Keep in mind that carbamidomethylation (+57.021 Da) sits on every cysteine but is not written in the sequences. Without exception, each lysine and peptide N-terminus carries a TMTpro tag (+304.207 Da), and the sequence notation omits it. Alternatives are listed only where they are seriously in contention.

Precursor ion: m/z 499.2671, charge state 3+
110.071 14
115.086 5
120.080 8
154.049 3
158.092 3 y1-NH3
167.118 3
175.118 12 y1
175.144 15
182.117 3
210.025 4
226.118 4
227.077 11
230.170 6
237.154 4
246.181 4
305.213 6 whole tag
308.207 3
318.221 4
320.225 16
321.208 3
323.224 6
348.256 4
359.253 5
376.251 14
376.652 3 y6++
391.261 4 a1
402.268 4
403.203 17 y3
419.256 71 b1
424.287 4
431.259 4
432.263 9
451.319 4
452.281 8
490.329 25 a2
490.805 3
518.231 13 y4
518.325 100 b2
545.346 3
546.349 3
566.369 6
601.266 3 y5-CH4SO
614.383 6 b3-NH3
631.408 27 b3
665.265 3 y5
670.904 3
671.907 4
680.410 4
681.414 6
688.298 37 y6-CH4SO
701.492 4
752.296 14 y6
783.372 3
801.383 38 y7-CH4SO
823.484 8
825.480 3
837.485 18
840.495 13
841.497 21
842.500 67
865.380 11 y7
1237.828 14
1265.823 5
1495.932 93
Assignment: NVILSM(ox)DNNR
Assignment confidence: 0.99
Molecular formula: C55[13C]7H107N17[15N]2O21S
Theoretical neutral mass: 1494.7785 Da
Mass error: +0.6 ppm
Intensity explained: 46%
Backbone bonds with an ion: 8 of 9
Neutral mass: 1494.779 Da
Specificity: one end was not made by the enzyme

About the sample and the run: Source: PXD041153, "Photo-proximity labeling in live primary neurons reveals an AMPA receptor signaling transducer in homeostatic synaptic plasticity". This one is from Rattus norvegicus. Photo-proximity labeling with antibody-conjugated flavin photocatalysts was used in live primary rat neurons to biotinylate and recover proteins near the GluA1 subunit of AMPA receptors. Enriched proteins were quantified by TMT multiplexed proteomics to find interactors, leading to a calcium sensor involved in homeostatic plasticity. Experimental condition: material: primary neurons. The digest was prepared with trypsin. MS/MS acquired on Orbitrap Exploris 480. Processing: isotope clusters collapsed and converted to charge 1; other peaks left as measured.